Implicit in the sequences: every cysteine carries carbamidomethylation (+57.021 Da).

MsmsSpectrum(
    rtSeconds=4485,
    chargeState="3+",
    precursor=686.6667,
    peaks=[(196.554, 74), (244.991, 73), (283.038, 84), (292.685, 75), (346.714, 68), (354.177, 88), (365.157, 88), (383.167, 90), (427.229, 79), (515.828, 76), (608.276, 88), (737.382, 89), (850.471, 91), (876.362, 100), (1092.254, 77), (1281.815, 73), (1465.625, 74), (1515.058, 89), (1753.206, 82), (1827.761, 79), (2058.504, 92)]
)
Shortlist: {"SHSAPQVQEDEIDQYLAK": "probable"}
Modifications: none | Chemical formula: C88H136N24O33 | Calculated mass: 2056.9702 Da | Intensity explained: 31% | Bonds covered: 5 of 17 | Taxon: Sparus aurata
What each peak is: 354.177 b7(2+), 365.157 b4-H2O, 383.167 b4, 608.276 b6, 737.382 y6, 850.471 y7

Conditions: The sample was sourced from Sparus aurata. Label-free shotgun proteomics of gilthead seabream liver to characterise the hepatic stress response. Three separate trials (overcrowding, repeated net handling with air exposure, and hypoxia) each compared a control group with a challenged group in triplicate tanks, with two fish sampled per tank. Conditions of this sample: material: liver; trial: overcrowding; time: 54 days. Digestion: trypsin. Mass spectrometer: Q Exactive.